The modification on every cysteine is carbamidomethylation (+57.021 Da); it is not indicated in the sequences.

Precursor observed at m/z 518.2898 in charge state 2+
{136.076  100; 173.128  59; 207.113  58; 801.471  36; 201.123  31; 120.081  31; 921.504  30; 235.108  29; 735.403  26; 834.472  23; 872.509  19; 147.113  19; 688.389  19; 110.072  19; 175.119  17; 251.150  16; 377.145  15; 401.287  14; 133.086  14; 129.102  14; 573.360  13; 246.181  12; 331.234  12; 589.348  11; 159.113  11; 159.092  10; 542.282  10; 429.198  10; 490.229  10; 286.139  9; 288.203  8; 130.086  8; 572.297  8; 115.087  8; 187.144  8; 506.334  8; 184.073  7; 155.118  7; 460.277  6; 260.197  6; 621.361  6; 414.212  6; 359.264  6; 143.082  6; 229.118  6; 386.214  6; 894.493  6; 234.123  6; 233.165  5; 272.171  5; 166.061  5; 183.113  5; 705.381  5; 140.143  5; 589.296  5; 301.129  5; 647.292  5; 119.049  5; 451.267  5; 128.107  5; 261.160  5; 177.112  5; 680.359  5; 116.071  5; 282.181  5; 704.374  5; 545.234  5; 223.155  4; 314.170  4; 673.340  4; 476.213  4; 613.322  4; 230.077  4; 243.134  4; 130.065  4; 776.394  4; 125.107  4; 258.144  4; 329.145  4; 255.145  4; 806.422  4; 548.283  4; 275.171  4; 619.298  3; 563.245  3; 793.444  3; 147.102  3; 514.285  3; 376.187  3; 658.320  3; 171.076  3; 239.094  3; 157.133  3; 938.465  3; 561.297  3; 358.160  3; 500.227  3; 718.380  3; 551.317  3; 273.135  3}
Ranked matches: {"YALDLEALK": "99%"}
Modifications: none | Elemental formula: C48H78N10O15 | Calculated monoisotopic mass: 1034.5648 Da | Share of listed intensity explained: 35% | Bonds covered: 8 of 8 | Precursor neutral mass: 1034.565 Da
Fragment assignments: [(136.076, "immonium Y"), (207.113, "a2+"), (801.471, "y7+"), (235.108, "b2+"), (872.509, "y8+"), (147.113, "y1+"), (688.389, "y6+"), (129.102, "y1-H2O+"), (573.360, "y5+"), (331.234, "y3+"), (429.198, "int DLEA"), (130.086, "y1-NH3+"), (460.277, "y4+"), (260.197, "y2+"), (314.170, "int LEA"), (358.160, "int DLE")]
Further peaks fit a co-eluting peptide: LSVNDFIVK, 2+, precursor 517.80. Ions: b2+ 201.123, y2+ 246.181, y3+ 359.264, y4+ 506.334, y5+ 621.361, y6+ 735.403, y7+ 834.472, y8+ 921.504

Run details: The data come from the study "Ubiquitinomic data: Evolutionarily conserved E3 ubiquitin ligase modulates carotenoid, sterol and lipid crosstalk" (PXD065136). The sample under study is from Phaffia rhodozyma. The sample was digested using trypsin. MS2 spectra: HCD, acquired on Q Exactive HF-X.